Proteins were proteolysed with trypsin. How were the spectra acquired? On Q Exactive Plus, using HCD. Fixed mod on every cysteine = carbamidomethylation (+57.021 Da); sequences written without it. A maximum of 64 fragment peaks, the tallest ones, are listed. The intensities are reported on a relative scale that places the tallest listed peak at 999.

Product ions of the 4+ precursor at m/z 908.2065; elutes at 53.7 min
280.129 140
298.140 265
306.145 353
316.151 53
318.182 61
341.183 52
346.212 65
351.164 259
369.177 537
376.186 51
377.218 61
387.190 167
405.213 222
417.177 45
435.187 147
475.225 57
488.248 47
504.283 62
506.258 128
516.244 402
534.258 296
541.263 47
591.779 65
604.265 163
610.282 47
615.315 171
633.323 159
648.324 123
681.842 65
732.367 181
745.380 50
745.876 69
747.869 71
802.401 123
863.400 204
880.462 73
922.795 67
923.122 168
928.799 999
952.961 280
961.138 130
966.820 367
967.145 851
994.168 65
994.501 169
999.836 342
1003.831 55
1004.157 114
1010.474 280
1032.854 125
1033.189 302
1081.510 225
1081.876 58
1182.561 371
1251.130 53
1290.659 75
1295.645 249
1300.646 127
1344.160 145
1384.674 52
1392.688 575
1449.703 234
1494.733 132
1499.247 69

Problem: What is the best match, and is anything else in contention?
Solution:
#1 EVSAFVVNPSTVQRPNPPTDAQLTAFMKENADR	high

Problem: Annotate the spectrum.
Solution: {"y4": 475.225, "y5": 604.265, "y6": 732.367, "y7": 863.400, "y8": 1010.474, "y9": 1081.510, "y9²⁺": 541.263, "y10": 1182.561, "y10²⁺": 591.779, "y11": 1295.645, "y11²⁺": 648.324, "y13": 1494.733, "y13²⁺": 747.869, "y17²⁺": 952.961, "y23²⁺": 1300.646, "y24²⁺": 1344.160, "y25²⁺": 1392.688, "y25³⁺": 928.799, "y26³⁺": 966.820, "y27²⁺": 1499.247, "y27³⁺": 999.836, "y28³⁺": 1032.854, "y29³⁺": 1081.876, "b3": 316.151, "b4": 387.190, "b5": 534.258, "b6": 633.323, "b27²⁺": 1449.703, "b3-H2O": 298.140, "b4-H2O": 369.177, "b5-H2O": 516.244, "b6-H2O": 615.315, "a5": 506.258, "internal SAF": 306.145, "internal AFV": 318.182, "internal FVV": 346.212, "internal VSAF": 405.213, "internal PPTDAQ": 610.282, "y28³⁺ iso1": 1033.189}

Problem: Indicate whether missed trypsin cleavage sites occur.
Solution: Yes, 1; the enzyme did not cut after K28.